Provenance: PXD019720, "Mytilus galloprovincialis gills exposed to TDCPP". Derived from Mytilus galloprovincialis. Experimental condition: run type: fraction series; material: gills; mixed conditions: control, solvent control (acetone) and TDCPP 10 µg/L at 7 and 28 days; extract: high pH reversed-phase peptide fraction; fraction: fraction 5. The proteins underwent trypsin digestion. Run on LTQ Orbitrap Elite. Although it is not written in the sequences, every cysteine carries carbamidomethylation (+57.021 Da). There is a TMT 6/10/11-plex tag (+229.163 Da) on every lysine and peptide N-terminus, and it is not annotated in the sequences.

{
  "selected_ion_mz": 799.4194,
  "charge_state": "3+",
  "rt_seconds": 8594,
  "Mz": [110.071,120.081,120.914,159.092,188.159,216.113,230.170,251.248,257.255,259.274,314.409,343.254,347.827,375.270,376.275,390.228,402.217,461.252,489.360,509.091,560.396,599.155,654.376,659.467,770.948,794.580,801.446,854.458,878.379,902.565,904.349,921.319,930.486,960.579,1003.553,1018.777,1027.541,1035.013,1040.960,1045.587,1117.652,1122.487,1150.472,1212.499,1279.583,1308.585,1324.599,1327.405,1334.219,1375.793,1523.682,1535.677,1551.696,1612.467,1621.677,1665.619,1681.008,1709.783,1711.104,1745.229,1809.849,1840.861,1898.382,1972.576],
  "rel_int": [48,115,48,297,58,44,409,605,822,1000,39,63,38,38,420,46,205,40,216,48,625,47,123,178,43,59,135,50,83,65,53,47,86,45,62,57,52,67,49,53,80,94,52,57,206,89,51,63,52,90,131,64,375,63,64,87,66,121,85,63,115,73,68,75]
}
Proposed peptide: GDIRFEGCDASGGWVAIK 0.90
Molecular formula: C100[13C]8H168N26[15N]2O31S
Share of listed intensity explained: 40%
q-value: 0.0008
Observed mass: 2395.236 Da
Order not fixed by the main ion series: G1-D2, I3-D9, A10-G12
Annotated peaks: immonium F (120.081) | immonium W (159.092) | whole tag (230.170) | y1 (376.275) | b2 (402.217) | y2 (489.360) | y3 (560.396) | b4-NH3 (654.376) | y4 (659.467) | b5-NH3 (801.446) | y6 (902.565) | b6-NH3 (930.486) | y9 (1117.652) | b9 (1279.583) | b13 (1551.696)